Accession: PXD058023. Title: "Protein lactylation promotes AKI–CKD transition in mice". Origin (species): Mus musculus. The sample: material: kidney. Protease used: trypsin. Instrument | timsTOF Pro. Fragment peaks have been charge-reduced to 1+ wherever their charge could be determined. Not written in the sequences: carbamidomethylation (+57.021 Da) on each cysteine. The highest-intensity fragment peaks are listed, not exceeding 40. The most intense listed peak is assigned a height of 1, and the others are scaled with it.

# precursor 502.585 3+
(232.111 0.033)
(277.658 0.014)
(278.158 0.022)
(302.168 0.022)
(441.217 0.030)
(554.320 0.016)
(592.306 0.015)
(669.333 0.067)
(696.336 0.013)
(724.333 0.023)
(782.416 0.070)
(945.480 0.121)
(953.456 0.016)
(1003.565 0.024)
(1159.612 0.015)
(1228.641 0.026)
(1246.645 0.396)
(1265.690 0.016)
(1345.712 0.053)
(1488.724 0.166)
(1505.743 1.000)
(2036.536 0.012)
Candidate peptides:
* CVSK[hydroxyisobutyryl]YLDIHER: 90%
Mods: hydroxyisobutyrylation on K4; Bond coverage: 8 of 10; From protein: Mitochondrial import inner membrane translocase subunit Tim10 (Timm10, P62073); Protein positions: 54-64; Stretches of unproven order: H9-R11
Marked peaks:
(232.111 0.033) <a2>
(277.658 0.014) <y4^2>
(278.158 0.022) <n/a>
(302.168 0.022) <n/a>
(441.217 0.030) <y3>
(554.320 0.016) <n/a>
(592.306 0.015) <n/a>
(669.333 0.067) <y5>
(696.336 0.013) <a5>
(724.333 0.023) <b5>
(782.416 0.070) <y6>
(945.480 0.121) <y7>
(953.456 0.016) <n/a>
(1003.565 0.024) <n/a>
(1159.612 0.015) <y8>
(1228.641 0.026) <y9-18>
(1246.645 0.396) <y9>
(1265.690 0.016) <n/a>
(1345.712 0.053) <y10>
(1488.724 0.166) <n/a>
(1505.743 1.000) <precursor>
(2036.536 0.012) <n/a>